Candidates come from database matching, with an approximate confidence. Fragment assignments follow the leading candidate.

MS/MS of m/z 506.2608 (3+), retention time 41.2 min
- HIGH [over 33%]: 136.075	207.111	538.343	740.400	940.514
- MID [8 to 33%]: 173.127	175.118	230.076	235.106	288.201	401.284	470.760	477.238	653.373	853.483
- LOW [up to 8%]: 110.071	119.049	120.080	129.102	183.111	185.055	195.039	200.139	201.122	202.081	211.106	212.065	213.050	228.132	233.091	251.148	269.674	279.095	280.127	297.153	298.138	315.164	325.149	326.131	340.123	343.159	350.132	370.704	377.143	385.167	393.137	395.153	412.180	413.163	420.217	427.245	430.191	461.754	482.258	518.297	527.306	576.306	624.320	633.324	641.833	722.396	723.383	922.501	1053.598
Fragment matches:
175.118,y1 +R
288.201,y2 +L
401.284,y3 +L
538.343,y4 +H
269.674,y4++
653.373,y5 +D
740.400,y6 +S
370.704,y6++
853.483,y7 +L
427.245,y7++
940.514,y8 +S
470.760,y8++
1053.598,y9 +L
527.306,y9++
641.833,y11++ +DN
235.106,b2 +AY
350.132,b3 +D
722.396,y6-H2O
922.501,y8-H2O
461.754,y8-H2O++
518.297,y9-H2O++
633.324,y11-NH3++
207.111,a2
173.127,LS-CO internal
183.111,LS-H2O internal
200.139,NL-CO internal
201.122,LS internal
202.081,DN-CO internal
228.132,NL internal
230.076,DN internal
251.148,HL internal
279.095,YD internal
297.153,NLS-H2O internal
315.164,NLS internal
340.123,SDH internal
343.159,DNL internal
393.137,YDN internal
430.191,DNLS internal
110.071,H immonium
136.075,Y immonium
Possible peptides:
* AYDNLSLSDHLLR [high]
Modified residues: none
Molecular formula: C66H105N19O22
Matched intensity: 83%
Bond coverage: 11 of 12
Precursor neutral mass: 1515.761 Da

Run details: Biological source: Homo sapiens. The technique used to fragment the peptides was HCD.